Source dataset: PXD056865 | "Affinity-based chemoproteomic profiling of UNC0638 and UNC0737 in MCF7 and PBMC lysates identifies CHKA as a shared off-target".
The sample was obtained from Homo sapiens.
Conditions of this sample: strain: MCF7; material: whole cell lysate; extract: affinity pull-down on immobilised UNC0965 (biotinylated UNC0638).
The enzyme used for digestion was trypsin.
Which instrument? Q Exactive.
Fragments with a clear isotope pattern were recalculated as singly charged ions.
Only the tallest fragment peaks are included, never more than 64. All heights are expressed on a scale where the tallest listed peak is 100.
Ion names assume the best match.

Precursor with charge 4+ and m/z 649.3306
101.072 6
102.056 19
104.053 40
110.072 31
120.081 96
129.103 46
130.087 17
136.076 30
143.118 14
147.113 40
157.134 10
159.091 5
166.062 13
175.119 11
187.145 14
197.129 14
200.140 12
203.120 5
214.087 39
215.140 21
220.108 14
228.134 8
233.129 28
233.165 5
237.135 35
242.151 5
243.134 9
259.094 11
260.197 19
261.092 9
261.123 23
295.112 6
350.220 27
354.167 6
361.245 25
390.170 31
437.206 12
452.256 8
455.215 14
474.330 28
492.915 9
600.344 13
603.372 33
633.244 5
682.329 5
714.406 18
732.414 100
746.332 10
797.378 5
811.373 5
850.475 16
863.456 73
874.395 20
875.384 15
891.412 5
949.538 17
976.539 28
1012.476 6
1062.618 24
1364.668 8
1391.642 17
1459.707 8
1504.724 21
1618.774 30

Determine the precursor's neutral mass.
Take the m/z, subtract 1.00728, multiply what remains by 4, and you get 2593.293 Da.

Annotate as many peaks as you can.
147.113: y_1 +K
260.197: y_2 +L
361.245: y_3 +T
474.330: y_4 +L
603.372: y_5 +E
732.414: y_6 +E
863.456: y_7 +M
976.539: y_8 +L
295.112: b_2 +FM[Oxidation]
633.244: b_5 +NSH
746.332: b_6 +L
874.395: b_7 +Q
1391.642: b_11
1504.724: b_12 +I
1618.774: b_13 +N
129.103: y_1-H2O
130.087: y_1-NH3
714.406: y_6-H2O
682.329: b_6-CH4SO
187.145: LT-CO internal
197.129: LT-H2O internal
200.140: IN-CO internal
215.140: LT internal
228.134: IN internal
233.129: PY-CO internal
242.151: LQ internal
243.134: EI internal
259.094: EE internal
261.092: ME internal
261.123: PY internal
101.072: immonium Q
102.056: immonium E
104.053: immonium M
110.072: immonium H
120.081: immonium F
136.076: immonium Y

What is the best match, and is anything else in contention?
#1 FM[Oxidation]NSHLQKPYEINLMEELTLK - 99%

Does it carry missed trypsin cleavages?
None were missed.